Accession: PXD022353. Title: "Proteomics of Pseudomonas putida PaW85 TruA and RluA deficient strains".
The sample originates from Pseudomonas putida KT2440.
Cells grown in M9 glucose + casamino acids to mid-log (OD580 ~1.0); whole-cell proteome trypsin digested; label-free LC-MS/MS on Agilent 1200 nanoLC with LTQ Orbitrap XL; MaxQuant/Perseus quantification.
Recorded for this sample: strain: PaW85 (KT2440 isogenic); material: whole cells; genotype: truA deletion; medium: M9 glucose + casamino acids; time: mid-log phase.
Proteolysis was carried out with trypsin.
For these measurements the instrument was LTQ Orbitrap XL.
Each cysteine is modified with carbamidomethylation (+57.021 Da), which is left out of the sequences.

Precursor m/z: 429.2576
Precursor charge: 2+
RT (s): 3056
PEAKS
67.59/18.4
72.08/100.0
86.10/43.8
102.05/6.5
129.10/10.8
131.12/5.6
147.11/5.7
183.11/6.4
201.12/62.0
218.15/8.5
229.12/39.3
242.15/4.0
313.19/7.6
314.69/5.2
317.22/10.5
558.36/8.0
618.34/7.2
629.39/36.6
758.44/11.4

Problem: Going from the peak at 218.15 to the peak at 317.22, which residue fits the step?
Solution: That is a gap of 99.07, so it matches valine (V) (residue mass 99.07).

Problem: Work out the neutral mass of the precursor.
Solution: Using (m/z − 1.00728) × 2, the mass is 856.501 Da.

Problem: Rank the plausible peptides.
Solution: VEAGAIVAK
Estimated confidence: firm

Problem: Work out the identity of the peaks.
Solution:
ion	m/z
Imm-V	72.08
Imm-L/I	86.10
Imm-E	102.05
y1-H2O	129.10
y1	147.11
a2	201.12
y2	218.15
b2	229.12
internal GAI	242.15
internal AGAI	313.19
y3	317.22
y6	558.36
y7	629.39
y8	758.44

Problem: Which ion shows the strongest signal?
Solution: The signal at m/z 72.08 is annotated Imm-V: the immonium ion of valine.